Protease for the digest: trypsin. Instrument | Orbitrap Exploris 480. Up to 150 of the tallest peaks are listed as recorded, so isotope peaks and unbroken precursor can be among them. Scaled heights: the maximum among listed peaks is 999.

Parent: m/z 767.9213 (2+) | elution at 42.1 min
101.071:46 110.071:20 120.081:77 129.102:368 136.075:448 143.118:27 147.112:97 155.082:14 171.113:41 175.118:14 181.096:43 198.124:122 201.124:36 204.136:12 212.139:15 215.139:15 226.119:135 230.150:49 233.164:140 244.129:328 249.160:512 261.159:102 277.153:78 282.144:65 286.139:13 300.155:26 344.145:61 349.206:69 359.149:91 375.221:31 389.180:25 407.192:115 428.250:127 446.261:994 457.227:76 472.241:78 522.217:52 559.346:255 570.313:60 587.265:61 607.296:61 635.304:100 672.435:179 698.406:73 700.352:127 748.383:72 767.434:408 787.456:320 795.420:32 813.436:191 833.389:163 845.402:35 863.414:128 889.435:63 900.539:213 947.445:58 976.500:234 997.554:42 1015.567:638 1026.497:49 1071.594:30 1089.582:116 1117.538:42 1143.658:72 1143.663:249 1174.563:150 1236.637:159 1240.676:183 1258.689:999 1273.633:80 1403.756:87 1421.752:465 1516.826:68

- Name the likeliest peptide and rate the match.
  IYN[Deamidated]KDIDILPTTK [99%]

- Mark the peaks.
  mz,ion
129.102,y1-H2O
136.075,immonium Y
147.112,y1
230.150,y2-H2O
244.129,internal-N[Deamidated]K
249.160,a2
277.153,b2
282.144,internal-PTT-H2O
300.155,internal-PTT
344.145,internal-DID
349.206,y3
407.192,internal-YN[Deamidated]K
428.250,y4-H2O
446.261,y4
457.227,internal-DIDI
472.241,internal-N[Deamidated]KDI
522.217,internal-YN[Deamidated]KD
559.346,y5
635.304,b5
672.435,y6
748.383,b6
787.456,y7
845.402,b7-H2O
863.414,b7
900.539,y8
976.500,b8
997.554,y9-H2O
1015.567,y9
1089.582,b9
1143.663,y10
1240.676,y11-H2O
1258.689,y11
1421.752,y12

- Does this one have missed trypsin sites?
  1, on the C-terminal side of K4.

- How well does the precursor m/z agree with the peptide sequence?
  Calculated m/z: 767.9218; error: -0.6 ppm.

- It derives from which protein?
  Vitellogenin (EOD39_13742, A0A662YPA3, Acipenser ruthenus), residues 1318 to 1330; the same sequence is also encoded elsewhere (other genes: 2).

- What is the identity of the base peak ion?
  m/z 1258.689 represents y11, namely the last 11 residues (NKDIDILPTTK), charge 1+.